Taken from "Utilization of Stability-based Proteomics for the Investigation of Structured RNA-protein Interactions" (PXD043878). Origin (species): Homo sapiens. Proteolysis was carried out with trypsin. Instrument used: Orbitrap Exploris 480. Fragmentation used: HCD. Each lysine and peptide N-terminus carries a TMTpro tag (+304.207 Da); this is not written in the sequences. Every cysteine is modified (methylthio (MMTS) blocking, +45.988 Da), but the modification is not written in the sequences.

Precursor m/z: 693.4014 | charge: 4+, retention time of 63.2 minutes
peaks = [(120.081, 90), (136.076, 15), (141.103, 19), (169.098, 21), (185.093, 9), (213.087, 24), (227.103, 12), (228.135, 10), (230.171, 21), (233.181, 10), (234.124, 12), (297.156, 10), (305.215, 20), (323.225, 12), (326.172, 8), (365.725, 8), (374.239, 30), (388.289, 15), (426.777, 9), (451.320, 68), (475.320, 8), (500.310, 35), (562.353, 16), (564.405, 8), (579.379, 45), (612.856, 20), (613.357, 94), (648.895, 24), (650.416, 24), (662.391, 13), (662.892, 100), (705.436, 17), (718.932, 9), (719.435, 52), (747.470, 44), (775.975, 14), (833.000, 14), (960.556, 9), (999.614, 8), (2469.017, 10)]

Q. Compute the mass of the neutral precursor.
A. The expression (m/z − 1.00728) × 4 evaluates to 2769.576 Da.

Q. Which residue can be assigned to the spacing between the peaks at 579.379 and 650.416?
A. The distance between the peaks is 71.037, which fits the residue mass of alanine (A), 71.037.

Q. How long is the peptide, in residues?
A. Residue count: 16.

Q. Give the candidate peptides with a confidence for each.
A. DKFPEVIINFPDPAQK 0.99

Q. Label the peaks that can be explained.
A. 120.081 [imm(F)] | 141.103 [int. PA-CO] | 169.098 [int. PA] | 185.093 [int. PD-CO] | 213.087 [int. PD] | 227.103 [int. PE] | 228.135 [int. IN] | 297.156 [int. PAQ] | 305.215 [cleaved tag] | 326.172 [int. PEV] | 365.725 [y4-NH3 2+] | 374.239 [y4 2+] | 426.777 [b2 2+] | 451.320 [y1] | 500.310 [b3 2+] | 562.353 [y2-NH3] | 579.379 [y2] | 613.357 [b5 2+] | 650.416 [y3] | 662.892 [b6 2+] | 719.435 [b7 2+] | 747.470 [y4] | 775.975 [b8 2+] | 833.000 [b9 2+] | 999.614 [b3]

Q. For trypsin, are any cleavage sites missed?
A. Total missed: 1 (after K2).

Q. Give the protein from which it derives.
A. Vigilin (HDLBP, Q00341), residues 535 to 550.